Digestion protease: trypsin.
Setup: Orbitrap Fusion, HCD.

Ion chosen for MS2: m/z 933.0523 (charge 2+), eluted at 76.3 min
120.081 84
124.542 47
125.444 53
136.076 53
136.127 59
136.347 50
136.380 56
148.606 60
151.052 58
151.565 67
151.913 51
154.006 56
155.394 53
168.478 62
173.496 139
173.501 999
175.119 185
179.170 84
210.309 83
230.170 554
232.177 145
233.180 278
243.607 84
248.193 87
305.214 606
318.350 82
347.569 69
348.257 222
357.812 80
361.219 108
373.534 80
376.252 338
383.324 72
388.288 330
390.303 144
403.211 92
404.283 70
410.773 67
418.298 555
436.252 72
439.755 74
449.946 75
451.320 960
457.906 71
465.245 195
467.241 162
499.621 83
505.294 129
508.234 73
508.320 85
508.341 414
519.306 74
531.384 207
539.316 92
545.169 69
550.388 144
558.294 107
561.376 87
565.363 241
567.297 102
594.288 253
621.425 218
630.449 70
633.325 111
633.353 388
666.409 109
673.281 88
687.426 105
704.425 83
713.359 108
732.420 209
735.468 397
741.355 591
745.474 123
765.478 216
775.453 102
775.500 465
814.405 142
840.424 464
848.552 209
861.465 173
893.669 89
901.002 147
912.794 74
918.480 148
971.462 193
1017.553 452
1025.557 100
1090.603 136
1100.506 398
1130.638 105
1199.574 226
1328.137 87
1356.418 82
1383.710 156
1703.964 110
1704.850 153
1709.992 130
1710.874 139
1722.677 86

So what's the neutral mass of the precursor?
1864.090 Da, i.e. (m/z − 1.00728) × 2.

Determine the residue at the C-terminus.
Lysine, symbol K.

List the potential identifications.
[TMTpro]-AEQVEGVINLGK[TMTpro] [very strong, 99%]

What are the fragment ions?
  451.320 y1
  305.214 tag ion
  1017.553 b7
  508.341 y2
  735.468 y4
  633.353 b3
  376.252 b1
  348.257 a1
  621.425 y3
  848.552 y5
  732.420 b4
  861.465 b5
  918.480 b6
  505.294 b2
  1130.638 b8
  704.425 a4
Further peaks fit a co-eluting peptide: [TMTpro]-C[Carbamidomethyl]EFVMEVTNK[TMTpro], 2+, precursor 932.99. Ions: y2 565.363, b2 594.288, y3 666.409, b3 741.355, y4 765.478, b4 840.424, b5 971.462, y6 1025.557, b6 1100.506, b7 1199.574